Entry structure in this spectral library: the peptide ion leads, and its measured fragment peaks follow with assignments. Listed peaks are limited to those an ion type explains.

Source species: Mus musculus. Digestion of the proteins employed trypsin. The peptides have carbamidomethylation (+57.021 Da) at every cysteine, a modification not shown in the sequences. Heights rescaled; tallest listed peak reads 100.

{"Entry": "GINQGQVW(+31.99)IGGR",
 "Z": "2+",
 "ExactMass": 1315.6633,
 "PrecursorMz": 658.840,
 "MZ": [101.072,143.118,171.113,175.119,232.140,243.108,285.156,289.162,402.246,620.314,680.338,719.383,847.443,904.463,1032.522,1146.562],
 "intensity": [7,54,22,24,9,34,18,71,65,58,8,42,23,100,23,21],
 "label": ["imm Q","a2","b2","y1","y2","NQ internal","b3","y3","y4","y5","b7-NH3","y6","y7","y8","y9","y10"]}
Match confidence: 90%